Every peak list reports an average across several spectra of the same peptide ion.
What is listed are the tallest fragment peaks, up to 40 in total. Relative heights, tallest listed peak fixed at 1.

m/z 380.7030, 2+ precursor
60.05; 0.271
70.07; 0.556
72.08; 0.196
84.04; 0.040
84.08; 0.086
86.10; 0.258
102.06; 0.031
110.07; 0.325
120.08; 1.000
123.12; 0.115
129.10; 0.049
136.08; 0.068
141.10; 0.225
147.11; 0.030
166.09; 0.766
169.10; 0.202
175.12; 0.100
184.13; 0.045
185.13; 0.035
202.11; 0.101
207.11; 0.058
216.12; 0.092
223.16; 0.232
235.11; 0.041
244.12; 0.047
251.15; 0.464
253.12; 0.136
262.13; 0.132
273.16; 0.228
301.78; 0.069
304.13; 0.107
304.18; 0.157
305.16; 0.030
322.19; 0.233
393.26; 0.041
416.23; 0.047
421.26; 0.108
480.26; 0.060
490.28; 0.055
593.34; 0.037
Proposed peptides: {"HLAVSSF": "99%"}
Formula: C35H53N9O10; Backbone bonds with an ion: 5 of 6; Species: Escherichia coli; Residues the ladder does not order: H1-L2
Peak annotations: 166.09: y1, 253.12: y2, 251.15: b2, 322.19: b3, 421.26: b4, 235.11: y2-H2O, 304.18: b3-H2O, 490.28: b5-H2O, 223.16: a2, 393.26: a4, 185.13: internal LA, 60.05: immonium S, 72.08: immonium V, 86.10: immonium L/I, 110.07: immonium H, 120.08: immonium F

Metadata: The sample derives from Escherichia coli. Fragmented by HCD.